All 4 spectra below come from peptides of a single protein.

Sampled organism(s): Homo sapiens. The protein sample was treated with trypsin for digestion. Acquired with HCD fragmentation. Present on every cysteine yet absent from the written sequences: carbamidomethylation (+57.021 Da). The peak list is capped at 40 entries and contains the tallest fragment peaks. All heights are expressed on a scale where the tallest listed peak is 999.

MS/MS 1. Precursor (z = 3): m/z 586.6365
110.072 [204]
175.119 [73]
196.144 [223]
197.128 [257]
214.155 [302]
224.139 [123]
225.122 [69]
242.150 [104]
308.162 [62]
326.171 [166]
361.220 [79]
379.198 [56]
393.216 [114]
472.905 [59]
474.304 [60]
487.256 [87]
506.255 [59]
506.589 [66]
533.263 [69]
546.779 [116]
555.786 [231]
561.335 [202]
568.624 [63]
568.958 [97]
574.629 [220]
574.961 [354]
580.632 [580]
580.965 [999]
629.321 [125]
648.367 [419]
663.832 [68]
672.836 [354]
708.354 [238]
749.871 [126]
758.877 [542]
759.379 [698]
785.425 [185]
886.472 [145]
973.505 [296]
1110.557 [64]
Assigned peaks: 175.119 = y(1) +R | 361.220 = y(3) +VS | 474.304 = y(4) +L | 561.335 = y(5) +S | 648.367 = y(6) +S | 785.425 = y(7) +H | 393.216 = y(7)++ | 886.472 = y(8) +T | 973.505 = y(9) +S | 487.256 = y(9)++ | 1110.557 = y(10) +H | 555.786 = y(10)++ | 629.321 = y(11)++ +F | 672.836 = y(12)++ +S | 708.354 = y(13)++ +A | 758.877 = y(14)++ +T | 506.255 = y(14)+++ | 242.150 = b(2) +QL | 546.779 = y(10)-H2O++ | 663.832 = y(12)-H2O++ | 749.871 = y(14)-H2O++ | 224.139 = b(2)-H2O | 225.122 = b(2)-NH3 | 326.171 = b(3)-NH3 | 214.155 = a(2) | 580.632 = precursor-H2O+++ | 580.965 = precursor-NH3+++ | 110.072 = imm H | 506.589 = y(14)+++ M+1 | 759.379 = y(14)++ M+1
Top candidate: QLTASFHSTHSSLVSR
Reliability: very high, 99%

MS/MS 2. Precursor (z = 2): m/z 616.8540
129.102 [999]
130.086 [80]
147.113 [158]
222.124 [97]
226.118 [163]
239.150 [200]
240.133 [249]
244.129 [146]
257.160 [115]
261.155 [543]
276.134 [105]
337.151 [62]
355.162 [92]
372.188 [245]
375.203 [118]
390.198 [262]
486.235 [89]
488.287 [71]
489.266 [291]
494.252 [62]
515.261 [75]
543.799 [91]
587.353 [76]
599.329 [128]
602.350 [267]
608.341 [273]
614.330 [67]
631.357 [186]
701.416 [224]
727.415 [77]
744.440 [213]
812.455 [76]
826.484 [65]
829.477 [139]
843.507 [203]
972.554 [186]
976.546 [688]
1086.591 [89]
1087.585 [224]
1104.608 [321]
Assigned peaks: 147.113 = y(1) +K | 261.155 = y(2) +N | 390.198 = y(3) +E | 489.266 = y(4) +V | 602.350 = y(5) +L | 701.416 = y(6) +V | 829.477 = y(7) +Q | 976.546 = y(8) +F | 1104.608 = y(9) +Q | 257.160 = b(2) +KQ | 631.357 = b(5) +FQV | 744.440 = b(6) +L | 843.507 = b(7) +V | 972.554 = b(8) +E | 1086.591 = b(9) +N | 543.799 = b(9)++ | 129.102 = y(1)-H2O | 130.086 = y(1)-NH3 | 244.129 = y(2)-NH3 | 372.188 = y(3)-H2O | 812.455 = y(7)-NH3 | 1087.585 = y(9)-NH3 | 239.150 = b(2)-H2O | 240.133 = b(2)-NH3 | 515.261 = b(4)-NH3 | 614.330 = b(5)-NH3 | 727.415 = b(6)-NH3 | 826.484 = b(7)-NH3 | 608.341 = precursor-NH3++ | 276.134 = internal-QF | 375.203 = internal-FQV | 488.287 = internal-FQVL
Top candidate: KQFQVLVENK
Reliability: very high, 99%

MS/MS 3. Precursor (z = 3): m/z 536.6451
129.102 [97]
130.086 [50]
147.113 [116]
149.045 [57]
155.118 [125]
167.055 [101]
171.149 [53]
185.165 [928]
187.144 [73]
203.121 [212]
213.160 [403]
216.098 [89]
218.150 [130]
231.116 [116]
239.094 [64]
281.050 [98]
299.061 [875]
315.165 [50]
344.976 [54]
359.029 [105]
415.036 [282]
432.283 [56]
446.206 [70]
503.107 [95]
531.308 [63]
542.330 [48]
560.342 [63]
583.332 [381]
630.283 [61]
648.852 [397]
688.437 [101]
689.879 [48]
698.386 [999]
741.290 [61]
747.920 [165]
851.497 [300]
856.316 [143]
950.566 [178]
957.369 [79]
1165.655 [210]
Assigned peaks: 147.113 = y(1) +K | 218.150 = y(2) +A | 432.283 = y(4) +TL | 560.342 = y(5) +Q | 688.437 = y(6) +K | 851.497 = y(7) +Y | 950.566 = y(8) +V | 1165.655 = y(10) +SQ | 583.332 = y(10)++ | 648.852 = y(11)++ +M | 698.386 = y(12)++ +V | 747.920 = y(13)++ +V | 213.160 = b(2) +LV | 129.102 = y(1)-H2O | 130.086 = y(1)-NH3 | 542.330 = y(5)-H2O | 689.879 = y(12)-NH3++ | 185.165 = a(2) | 203.121 = internal-VM-CO | 216.098 = internal-SQ | 231.116 = internal-VM | 315.165 = internal-SQV | 446.206 = internal-VMSQ
Top candidate: LVVMSQVYKQTLAK
Reliability: very high, 99%

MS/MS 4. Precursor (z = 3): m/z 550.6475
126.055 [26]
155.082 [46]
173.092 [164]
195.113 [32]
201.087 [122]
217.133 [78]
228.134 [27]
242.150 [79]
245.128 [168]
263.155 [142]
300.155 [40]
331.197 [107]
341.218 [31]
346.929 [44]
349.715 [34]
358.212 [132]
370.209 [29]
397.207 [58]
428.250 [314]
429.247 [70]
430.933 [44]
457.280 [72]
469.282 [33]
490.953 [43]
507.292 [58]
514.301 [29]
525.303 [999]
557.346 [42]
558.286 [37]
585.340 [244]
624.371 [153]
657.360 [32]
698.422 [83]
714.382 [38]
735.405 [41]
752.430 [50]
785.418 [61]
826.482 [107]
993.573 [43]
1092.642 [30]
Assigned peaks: 331.197 = y(3) +PSK | 428.250 = y(4) +P | 525.303 = y(5) +P | 263.155 = y(5)++ | 624.371 = y(6) +V | 752.430 = y(7) +Q | 993.573 = y(10) +GAL | 1092.642 = y(11) +V | 201.087 = b(2) +AE | 657.360 = b(6) | 714.382 = b(7) +G | 785.418 = b(8) +A | 507.292 = y(5)-H2O | 735.405 = y(7)-NH3 | 173.092 = a(2) | 195.113 = internal-PP | 217.133 = internal-PF-CO | 228.134 = internal-QV | 242.150 = internal-LQ | 245.128 = internal-PF | 341.218 = internal-LQV | 358.212 = internal-PFI | 370.209 = internal-GALQ | 457.280 = internal-PFIV | 514.301 = internal-PFIVG | 585.340 = internal-PFIVGA
Top candidate: AEPFIVGALQVPPPSK
Reliability: very high, 99%

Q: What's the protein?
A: TBCC domain-containing protein 1 (TBCCD1, Q9NVR7).

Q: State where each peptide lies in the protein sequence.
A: AEPFIVGALQVPPPSK (12-27), QLTASFHSTHSSLVSR (191-206), LVVMSQVYKQTLAK (309-322), KQFQVLVENK (519-528).

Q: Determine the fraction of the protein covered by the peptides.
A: Covered residues: 56/557 (10%).